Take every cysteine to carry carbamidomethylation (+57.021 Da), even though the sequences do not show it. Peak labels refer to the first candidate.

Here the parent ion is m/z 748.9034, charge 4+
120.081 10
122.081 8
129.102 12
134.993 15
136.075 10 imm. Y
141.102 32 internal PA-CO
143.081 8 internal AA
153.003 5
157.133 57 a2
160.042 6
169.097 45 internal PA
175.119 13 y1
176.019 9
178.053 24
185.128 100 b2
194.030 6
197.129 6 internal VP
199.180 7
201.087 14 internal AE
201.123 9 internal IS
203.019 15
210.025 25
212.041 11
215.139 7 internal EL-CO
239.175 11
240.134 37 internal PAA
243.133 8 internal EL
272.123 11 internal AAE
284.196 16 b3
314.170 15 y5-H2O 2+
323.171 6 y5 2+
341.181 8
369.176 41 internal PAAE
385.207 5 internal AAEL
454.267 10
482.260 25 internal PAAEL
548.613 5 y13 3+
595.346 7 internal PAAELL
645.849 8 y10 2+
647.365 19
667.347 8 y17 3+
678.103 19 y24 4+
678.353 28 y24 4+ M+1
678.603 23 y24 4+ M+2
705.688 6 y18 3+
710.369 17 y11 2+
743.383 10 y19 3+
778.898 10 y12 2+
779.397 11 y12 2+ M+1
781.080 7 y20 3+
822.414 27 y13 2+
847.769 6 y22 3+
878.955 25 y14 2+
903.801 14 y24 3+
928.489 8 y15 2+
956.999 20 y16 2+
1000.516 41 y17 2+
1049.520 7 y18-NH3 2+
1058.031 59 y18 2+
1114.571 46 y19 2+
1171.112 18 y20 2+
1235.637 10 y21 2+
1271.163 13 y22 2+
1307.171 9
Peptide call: ALVPAAELLDSGVISHELYQQLQRGER
Assignment confidence: 99%
Not ruled out: n/a
Modified residues: none; Error: +2.2 ppm; Share of listed intensity explained: 81%; Bonds covered: 17 of 26; Species: Mus musculus; Observed mass: 2991.584 Da; Order taken from the database: A1-L2, P4-A5, L18-L22, Q23-E26

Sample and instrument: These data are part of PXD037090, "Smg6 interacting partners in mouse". The sample is from Mus musculus. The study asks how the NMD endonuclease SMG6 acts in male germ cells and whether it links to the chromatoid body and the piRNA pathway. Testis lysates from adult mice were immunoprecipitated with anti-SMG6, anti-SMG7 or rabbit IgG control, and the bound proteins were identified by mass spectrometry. The sample: material: testis lysate; treatment: immunoprecipitation with anti-SMG7. Digestion enzyme: trypsin. Fragment spectra were generated by HCD and measured on LTQ Orbitrap Elite.